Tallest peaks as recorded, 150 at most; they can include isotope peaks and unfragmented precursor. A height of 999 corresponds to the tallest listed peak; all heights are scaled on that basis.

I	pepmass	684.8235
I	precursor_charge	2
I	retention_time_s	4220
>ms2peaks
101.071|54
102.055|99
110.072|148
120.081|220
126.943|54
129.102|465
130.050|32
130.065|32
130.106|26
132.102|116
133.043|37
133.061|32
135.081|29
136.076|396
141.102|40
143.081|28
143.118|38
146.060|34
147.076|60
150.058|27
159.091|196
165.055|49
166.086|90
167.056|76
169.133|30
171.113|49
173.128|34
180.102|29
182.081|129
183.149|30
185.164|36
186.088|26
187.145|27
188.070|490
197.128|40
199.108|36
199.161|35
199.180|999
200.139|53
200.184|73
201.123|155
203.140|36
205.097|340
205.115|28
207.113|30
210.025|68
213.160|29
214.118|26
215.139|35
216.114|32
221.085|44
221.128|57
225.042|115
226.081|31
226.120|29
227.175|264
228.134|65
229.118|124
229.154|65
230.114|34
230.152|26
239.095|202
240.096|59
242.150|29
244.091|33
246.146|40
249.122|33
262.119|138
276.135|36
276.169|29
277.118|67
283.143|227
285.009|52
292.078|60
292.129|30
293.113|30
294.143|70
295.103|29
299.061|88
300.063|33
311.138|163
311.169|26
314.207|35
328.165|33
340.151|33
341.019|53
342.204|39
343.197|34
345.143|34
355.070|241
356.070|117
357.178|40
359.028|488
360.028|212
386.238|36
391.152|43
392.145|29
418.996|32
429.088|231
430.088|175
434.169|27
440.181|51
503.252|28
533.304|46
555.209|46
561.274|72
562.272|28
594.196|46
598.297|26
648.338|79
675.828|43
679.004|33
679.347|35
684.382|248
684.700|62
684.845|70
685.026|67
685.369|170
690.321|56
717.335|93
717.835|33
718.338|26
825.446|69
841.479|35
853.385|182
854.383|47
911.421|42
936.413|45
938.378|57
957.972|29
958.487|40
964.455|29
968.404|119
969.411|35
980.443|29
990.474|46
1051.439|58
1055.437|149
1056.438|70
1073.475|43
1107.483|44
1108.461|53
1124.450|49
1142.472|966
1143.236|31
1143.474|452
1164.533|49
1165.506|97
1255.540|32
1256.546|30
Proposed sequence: LISSDYERAEW, almost certain, 99%
Precursor mass error: -2.4 ppm | Bonds covered: 9 of 10 | Protein match: Breakpoint cluster region protein (BCR, P11274) | Protein positions: 847-857 | Measured neutral mass: 1367.632 Da | Residues whose order the peaks leave open: A9-E10
Explained peaks:
  205.10 y1
  561.27 y4
  690.32 y5
  853.39 y6
  968.40 y7
  1055.44 y8
  1142.47 y9
  1255.54 y10
  227.18 b2
  314.21 b3
  964.46 b8
  1164.53 b10
  1124.45 y9-18
  199.18 a2
  675.83 precursor-18^2
  102.06 Imm-E
  136.08 Imm-Y
  159.09 Imm-W
  200.18 a2 iso1
  854.38 y6 iso1
  969.41 y7 iso1
  1056.44 y8 iso1
  1143.47 y9 iso1
  1256.55 y10 iso1
Probably co-isolated: KFSGLDQC(+57.02)DGGW (2+, m/z 685.29): y2 262.12, b2 276.17, y4 434.17, b5 533.30, y5 594.20, b6 648.34

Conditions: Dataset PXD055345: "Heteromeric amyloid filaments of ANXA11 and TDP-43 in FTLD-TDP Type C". The sample comes from Homo sapiens. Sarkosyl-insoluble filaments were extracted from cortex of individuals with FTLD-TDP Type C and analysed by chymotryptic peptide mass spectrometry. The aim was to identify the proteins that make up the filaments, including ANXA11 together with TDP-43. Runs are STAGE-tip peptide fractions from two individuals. Sample details: material: prefrontal cortex, sarkosyl-insoluble filament extract; clinical group: FTLD-TDP type C; extract: sarkosyl-insoluble, chymotrypsin digest; fraction: 2. Proteins were proteolysed with chymotrypsin. Fragment spectra were generated by HCD and measured on Q Exactive Plus.